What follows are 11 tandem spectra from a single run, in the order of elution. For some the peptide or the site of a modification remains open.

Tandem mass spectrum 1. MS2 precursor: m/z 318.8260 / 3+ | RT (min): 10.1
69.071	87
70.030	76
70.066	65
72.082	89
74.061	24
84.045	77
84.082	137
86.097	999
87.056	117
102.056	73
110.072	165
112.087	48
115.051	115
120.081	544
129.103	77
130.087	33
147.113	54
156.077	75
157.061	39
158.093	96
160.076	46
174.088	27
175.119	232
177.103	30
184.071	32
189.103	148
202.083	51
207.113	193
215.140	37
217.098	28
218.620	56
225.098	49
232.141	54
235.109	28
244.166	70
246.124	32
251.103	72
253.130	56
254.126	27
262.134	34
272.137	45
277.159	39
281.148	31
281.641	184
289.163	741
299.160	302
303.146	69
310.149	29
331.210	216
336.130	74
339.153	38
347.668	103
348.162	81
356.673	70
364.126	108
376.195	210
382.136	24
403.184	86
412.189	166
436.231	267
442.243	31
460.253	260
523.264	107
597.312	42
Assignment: NSLDSFGGR isolated at M+2, fairly high
Protein: DBIRD complex subunit ZNF326 (ZNF326, Q5BKZ1)
Organism: Homo sapiens
Fragment assignments:
86.097,immonium L/I
87.056,a1
112.087,immonium R-NH3
115.051,internal-GG
120.081,immonium F
158.093,y1-NH3
174.088,a2
175.119,y1
184.071,b2-H2O
202.083,b2
207.113,internal-SF-CO
217.098,internal-SF-H2O
218.620,y4(2+)
232.141,y2
235.109,internal-SF
253.130,y5-H2O(2+)
262.134,y5(2+)
272.137,y3-NH3
289.163,y3
376.195,y7(2+)
403.184,internal-SLDS
436.231,y4
523.264,y5

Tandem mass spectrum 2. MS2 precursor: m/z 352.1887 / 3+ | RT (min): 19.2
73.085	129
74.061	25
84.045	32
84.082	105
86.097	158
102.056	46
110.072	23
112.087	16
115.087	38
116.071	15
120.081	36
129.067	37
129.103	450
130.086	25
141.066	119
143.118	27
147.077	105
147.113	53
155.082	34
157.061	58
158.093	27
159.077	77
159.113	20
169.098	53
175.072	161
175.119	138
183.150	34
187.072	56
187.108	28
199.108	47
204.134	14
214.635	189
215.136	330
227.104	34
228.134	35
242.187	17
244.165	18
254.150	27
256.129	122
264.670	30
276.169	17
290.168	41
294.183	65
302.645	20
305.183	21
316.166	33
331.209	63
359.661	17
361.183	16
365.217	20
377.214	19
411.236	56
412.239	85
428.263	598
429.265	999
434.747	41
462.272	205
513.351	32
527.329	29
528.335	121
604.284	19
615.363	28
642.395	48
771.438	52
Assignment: ADPEEIRPK, fairly high
Protein: Tyrosine-protein kinase SYK (SYK, P43405)
Organism: Homo sapiens
Fragment assignments:
74.061,y1(2+)
84.045,immonium E-H2O
84.082,immonium K-NH3
86.097,immonium L/I
102.056,immonium E
112.087,immonium R-NH3
129.103,y1-H2O
130.086,y1-NH3
147.113,y1
159.077,a2
187.072,b2
244.165,y2
256.129,a3
290.168,y7(3+)
377.214,y6-H2O(2+)
434.747,y7(2+)
513.351,y4
642.395,y5
771.438,y6

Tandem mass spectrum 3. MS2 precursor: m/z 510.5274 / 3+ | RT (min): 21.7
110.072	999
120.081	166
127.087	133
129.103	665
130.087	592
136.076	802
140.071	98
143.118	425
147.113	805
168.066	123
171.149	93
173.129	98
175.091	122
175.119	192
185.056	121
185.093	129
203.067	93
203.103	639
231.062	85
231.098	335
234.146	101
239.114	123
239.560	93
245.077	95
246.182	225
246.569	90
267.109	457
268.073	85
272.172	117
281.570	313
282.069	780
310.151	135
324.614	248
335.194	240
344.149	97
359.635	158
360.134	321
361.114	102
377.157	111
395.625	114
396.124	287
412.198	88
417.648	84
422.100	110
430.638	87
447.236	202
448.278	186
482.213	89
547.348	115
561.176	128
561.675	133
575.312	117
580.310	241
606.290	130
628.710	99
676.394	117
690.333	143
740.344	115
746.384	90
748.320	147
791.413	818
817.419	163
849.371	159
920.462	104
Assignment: HEQNIDC[+57.0215]GGGYVK plus an iron(III) ion in place of three protons (+52.911 Da), site not determined, fairly high
Protein: Calreticulin (CALR, P27797)
Organism: Homo sapiens
Fragment assignments:
110.072,immonium H
129.103,y1-H2O
130.087,y1-NH3
136.076,immonium Y
147.113,y1
246.182,y2
281.570,b4(2+)
395.625,b6(2+)
561.176,b10(2+)
561.675,b10(2+) 13C
580.310,y6
740.344,y7

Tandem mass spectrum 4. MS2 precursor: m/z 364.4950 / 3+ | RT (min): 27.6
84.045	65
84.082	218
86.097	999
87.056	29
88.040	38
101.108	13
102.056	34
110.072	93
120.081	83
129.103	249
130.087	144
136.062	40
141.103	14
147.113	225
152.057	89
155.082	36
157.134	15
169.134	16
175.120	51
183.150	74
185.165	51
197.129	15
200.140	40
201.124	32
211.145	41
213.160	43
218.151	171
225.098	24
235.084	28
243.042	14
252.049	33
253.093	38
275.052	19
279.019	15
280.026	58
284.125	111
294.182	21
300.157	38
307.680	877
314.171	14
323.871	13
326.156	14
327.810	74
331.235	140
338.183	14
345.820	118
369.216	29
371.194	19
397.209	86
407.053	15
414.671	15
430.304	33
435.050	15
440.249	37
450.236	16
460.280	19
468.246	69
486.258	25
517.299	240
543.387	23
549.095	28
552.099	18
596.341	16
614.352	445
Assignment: DHENIVIAK + an iron(III) ion in place of three protons (+52.911 Da) (site open), fairly high
Protein: Protein disulfide-isomerase (P4HB, P07237)
Organism: Homo sapiens
Fragment assignments:
84.082,immonium K-NH3
86.097,immonium L/I
87.056,immonium N
88.040,a1
101.108,immonium K
110.072,immonium H
129.103,y1-H2O
130.087,y1-NH3
147.113,y1
200.140,y2-H2O
201.124,y2-NH3
218.151,y2
225.098,a2
235.084,b2-H2O
253.093,b2
275.052,b4(2+)
326.156,y8(3+)
331.235,y3
407.053,a3
430.304,y4
435.050,b3
543.387,y5
549.095,b4

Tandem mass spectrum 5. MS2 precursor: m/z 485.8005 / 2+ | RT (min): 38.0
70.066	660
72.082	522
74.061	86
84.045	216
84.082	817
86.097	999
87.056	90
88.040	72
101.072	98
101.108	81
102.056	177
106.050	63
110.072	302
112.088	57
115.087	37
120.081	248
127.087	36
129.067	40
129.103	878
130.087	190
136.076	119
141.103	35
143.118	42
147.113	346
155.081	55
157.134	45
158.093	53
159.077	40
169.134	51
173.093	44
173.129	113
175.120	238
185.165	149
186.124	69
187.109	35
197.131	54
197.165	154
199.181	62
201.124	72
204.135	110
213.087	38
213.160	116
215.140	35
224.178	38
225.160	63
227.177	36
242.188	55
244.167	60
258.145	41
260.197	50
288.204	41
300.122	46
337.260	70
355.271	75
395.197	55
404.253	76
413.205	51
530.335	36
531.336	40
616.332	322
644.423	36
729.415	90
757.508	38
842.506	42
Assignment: KLIPDSIGK, high
Protein: Small ribosomal subunit protein eS1 (RPS3A, P61247)
Organism: Homo sapiens
Fragment assignments:
70.066,immonium P
84.082,immonium K-NH3
86.097,immonium L/I
88.040,immonium D
101.108,a1
129.103,y1-H2O
130.087,y1-NH3
147.113,y1
186.124,y2-H2O
187.109,y2-NH3
204.135,y2
224.178,b2-H2O
225.160,b2-NH3
242.188,b2
258.145,internal-SIG
300.122,internal-PDS
337.260,b3-H2O
355.271,b3
404.253,y4
413.205,internal-IPDS
616.332,y6
729.415,y7
842.506,y8

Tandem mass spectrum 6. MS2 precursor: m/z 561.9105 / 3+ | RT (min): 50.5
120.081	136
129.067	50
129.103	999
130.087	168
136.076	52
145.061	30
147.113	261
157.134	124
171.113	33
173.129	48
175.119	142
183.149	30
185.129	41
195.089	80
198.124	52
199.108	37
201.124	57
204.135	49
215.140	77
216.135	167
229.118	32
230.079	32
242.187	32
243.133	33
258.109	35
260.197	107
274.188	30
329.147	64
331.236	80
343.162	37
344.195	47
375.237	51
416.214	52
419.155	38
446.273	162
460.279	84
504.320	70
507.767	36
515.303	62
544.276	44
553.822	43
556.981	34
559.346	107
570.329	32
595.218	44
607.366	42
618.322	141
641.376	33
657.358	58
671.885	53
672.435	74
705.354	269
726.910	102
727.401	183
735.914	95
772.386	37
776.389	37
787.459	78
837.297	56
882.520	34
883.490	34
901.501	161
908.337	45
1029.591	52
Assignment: ALQDLENAASGDATVR, carrying an iron(III) ion in place of three protons (+52.911 Da) at an undetermined site, fairly high
Protein: Regulation of nuclear pre-mRNA domain-containing protein 1B (RPRD1B, Q9NQG5)
Organism: Homo sapiens
Fragment assignments:
157.134,a2
175.119,y1
185.129,b2
274.188,y2
375.237,y3
446.273,y4
544.276,y5-NH3
618.322,y6
705.354,y7
776.389,y8
837.297,b7
908.337,b8

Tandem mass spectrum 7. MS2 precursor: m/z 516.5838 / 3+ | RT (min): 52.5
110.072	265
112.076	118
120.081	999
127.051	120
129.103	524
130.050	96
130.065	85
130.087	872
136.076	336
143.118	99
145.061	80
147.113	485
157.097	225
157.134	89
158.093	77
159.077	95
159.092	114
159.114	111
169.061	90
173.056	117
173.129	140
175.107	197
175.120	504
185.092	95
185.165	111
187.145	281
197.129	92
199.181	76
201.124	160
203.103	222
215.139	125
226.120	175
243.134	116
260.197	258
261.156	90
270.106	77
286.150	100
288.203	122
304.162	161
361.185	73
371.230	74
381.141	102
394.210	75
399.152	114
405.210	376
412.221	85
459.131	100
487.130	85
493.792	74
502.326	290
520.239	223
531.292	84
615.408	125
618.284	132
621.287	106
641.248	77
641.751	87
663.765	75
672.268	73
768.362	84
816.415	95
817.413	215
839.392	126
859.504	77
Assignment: PQSVFEELNNENK, medium
Fragment assignments:
120.081,immonium F
129.103,y1-H2O
130.087,y1-NH3
147.113,y1
226.120,b2
261.156,y2
394.210,b4-H2O
412.221,b4
618.284,y5

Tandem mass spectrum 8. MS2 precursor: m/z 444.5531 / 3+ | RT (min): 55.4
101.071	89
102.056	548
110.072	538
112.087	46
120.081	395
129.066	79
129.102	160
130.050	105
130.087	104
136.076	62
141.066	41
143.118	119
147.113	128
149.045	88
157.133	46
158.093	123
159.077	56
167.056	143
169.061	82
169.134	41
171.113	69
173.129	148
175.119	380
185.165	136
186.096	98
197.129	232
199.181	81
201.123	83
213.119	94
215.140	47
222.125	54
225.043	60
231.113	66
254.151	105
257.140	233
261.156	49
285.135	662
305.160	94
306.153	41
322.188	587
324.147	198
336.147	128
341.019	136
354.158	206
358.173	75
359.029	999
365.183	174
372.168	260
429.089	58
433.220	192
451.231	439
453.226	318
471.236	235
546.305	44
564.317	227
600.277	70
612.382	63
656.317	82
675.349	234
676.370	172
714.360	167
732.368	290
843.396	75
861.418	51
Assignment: HFSVEGQ[-17.0265]LEFR, medium
Fragment assignments:
102.056,immonium E
110.072,immonium H
112.087,immonium R-NH3
120.081,immonium F
141.066,internal-GQ[-17.0265]-CO
158.093,y1-NH3
169.061,internal-GQ[-17.0265]
175.119,y1
257.140,a2
285.135,b2
305.160,y2-NH3
322.188,y2
354.158,b3-H2O
358.173,y6-NH3(2+)
372.168,b3
433.220,y3-H2O
451.231,y3
453.226,b4-H2O
471.236,b4
546.305,y4-H2O
564.317,y4
600.277,b5
675.349,y5
714.360,y6-H2O
732.368,y6
843.396,y7-H2O
861.418,y7

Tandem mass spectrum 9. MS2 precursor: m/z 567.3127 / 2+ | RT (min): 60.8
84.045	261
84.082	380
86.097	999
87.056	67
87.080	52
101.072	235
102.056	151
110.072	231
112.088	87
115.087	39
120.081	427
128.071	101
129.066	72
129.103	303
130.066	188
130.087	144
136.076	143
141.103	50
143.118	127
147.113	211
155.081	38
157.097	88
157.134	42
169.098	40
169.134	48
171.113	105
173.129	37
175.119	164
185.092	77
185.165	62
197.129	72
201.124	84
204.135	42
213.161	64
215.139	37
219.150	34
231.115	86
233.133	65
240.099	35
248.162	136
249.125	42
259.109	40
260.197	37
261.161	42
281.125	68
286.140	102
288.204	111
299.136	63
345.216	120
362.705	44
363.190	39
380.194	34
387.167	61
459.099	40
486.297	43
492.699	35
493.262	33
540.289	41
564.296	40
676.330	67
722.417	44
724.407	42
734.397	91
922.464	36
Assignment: PSNIFLVDTK, medium
Fragment assignments:
84.082,immonium K-NH3
86.097,immonium L/I
87.056,immonium N
120.081,immonium F
129.103,y1-H2O
130.087,y1-NH3
147.113,y1
157.097,a2
185.092,b2
248.162,y2
281.125,b3-H2O
299.136,b3
363.190,y3
722.417,y6

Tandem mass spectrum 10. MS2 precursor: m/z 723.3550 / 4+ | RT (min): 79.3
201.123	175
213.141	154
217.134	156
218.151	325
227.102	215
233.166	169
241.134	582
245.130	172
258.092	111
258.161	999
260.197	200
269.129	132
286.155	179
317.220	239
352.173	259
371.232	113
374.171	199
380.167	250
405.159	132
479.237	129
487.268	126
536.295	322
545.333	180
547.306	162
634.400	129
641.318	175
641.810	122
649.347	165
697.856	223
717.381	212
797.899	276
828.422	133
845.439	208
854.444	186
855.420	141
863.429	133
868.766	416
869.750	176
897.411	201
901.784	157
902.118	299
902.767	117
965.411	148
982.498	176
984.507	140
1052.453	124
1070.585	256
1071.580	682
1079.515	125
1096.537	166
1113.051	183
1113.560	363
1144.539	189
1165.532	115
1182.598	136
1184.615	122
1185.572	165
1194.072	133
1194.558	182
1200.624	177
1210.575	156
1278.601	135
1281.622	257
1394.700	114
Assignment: WVGGQHPC[+57.0215]FIIAEIGQNHQGDLDVAK isolated at M+1, medium / WVGGQ[+0.9840]HPC[+57.0215]FIIAEIGQNHQGDLDVAK, very low
The extra dalton could be deamidation or an isotope peak.
Protein: N-acetylneuraminate-9-phosphate synthase (NANS, Q9NR45)
Organism: Homo sapiens
Fragment assignments under the best match:
201.123,y2-NH3
218.151,y2
258.092,internal-PC[+57.0215]
258.161,a2
286.155,b2
317.220,y3
380.167,internal-QNH
405.159,internal-PC[+57.0215]F
545.333,y5
641.318,y12(2+)
697.856,y13(2+)
717.381,y7
797.899,y15(2+)
828.422,y8-NH3
845.439,y8
854.444,y16(2+)
868.766,y24(3+)
901.784,y25(3+)
902.118,y25(3+) 13C
982.498,y9
984.507,y18(2+)
1052.453,b9-NH3
1079.515,y10-NH3
1096.537,y10
1113.051,y20(2+)
1113.560,y20(2+) 13C
1165.532,b10-NH3
1278.601,b11-NH3
1281.622,y12
1394.700,y13

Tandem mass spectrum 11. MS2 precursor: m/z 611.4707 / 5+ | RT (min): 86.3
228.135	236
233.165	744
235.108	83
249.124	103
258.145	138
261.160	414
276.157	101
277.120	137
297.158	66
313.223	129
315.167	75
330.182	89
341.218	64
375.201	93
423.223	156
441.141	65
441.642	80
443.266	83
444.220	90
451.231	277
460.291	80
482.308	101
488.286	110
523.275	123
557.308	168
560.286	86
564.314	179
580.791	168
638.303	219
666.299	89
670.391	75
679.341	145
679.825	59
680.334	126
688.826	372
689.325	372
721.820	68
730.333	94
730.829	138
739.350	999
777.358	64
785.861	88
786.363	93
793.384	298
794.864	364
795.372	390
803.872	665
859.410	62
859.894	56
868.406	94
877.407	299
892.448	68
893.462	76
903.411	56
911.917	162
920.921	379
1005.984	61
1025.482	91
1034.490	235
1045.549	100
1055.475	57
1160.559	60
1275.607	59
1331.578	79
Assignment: AGDMGNC[+57.0215]VSGQQQEGGVSEEMKGPVQEDK isolated at M+2, low
Fragment assignments:
580.791,y10(2+)
679.825,y12-H2O(2+)
688.826,y12(2+)
689.325,y12(2+) 13C
786.363,y15-H2O(2+)
795.372,y15(2+)
859.894,y16(2+)
1160.559,y10

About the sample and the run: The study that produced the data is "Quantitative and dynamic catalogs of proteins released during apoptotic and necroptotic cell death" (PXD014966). The origin of the sample is Homo sapiens. Urea denaturation and sonication, DTT reduction, iodoacetamide alkylation, LysC/trypsin overnight digestion, C18 StageTip cleanup; label-free LC-MS/MS on Orbitrap instruments. Conditions of this sample: treatment: vehicle (DMSO); time: 7 h; method: label-free. Digestion enzyme: trypsin. Acquired with HCD fragmentation.